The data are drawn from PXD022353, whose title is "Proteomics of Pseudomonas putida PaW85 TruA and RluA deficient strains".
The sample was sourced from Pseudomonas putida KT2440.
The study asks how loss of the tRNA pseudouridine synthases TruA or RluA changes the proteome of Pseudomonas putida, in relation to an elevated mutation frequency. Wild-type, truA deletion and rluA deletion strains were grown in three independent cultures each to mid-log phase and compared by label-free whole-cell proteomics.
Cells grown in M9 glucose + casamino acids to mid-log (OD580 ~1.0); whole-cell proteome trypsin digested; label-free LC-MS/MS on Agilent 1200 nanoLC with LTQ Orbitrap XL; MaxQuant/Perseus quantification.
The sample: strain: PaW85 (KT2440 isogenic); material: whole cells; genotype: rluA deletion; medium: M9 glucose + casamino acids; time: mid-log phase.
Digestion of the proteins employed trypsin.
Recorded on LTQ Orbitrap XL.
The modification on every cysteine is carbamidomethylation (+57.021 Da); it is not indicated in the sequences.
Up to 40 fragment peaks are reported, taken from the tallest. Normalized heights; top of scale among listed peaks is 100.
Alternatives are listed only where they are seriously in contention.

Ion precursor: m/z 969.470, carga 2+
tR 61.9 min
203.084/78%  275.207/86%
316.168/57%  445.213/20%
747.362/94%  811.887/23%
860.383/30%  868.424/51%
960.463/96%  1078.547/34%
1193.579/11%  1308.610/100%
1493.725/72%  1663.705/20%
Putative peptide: MALEGKDDNEMGTTAVKK
Confidence in the match: good
Modifications: none | Calculated mass: 1936.9234 Da | Matched intensity: 100% | Order not fixed by the main ion series: M1-A2, G5-K6, N9-V16
Marked peaks: 203.084: b2, 275.207: y2, 316.168: b3, 445.213: b4, 747.362: y14(2+), 811.887: y15(2+), 860.383: b8, 868.424: y16(2+), 960.463: precursor-18(2+), 1078.547: y10, 1193.579: y11, 1308.610: y12, 1493.725: y14, 1663.705: b16